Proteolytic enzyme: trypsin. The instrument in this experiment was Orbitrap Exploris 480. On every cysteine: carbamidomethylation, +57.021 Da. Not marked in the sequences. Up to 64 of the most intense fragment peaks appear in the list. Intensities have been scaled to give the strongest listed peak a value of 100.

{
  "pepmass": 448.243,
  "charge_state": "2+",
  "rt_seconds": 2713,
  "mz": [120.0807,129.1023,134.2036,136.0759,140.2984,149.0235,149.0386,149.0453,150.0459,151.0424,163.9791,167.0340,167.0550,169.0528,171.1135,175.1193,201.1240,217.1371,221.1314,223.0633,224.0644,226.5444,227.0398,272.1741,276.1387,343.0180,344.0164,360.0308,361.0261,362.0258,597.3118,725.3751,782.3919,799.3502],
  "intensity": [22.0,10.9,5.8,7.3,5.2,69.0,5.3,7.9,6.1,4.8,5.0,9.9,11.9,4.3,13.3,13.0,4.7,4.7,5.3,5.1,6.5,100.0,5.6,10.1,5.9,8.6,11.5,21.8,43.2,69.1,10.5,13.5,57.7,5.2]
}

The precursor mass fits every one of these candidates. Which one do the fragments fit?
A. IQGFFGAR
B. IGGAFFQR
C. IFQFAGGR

B, peptide IGGAFFQR. Matches among the b and y ions: 3 for A, 5 for B and 2 for C.

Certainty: secure
Identified fragments: 175.1193 (y1), 597.3118 (y4), 725.3751 (y6), 782.3919 (y7), 171.1135 (b2), 120.0807 (Imm-F)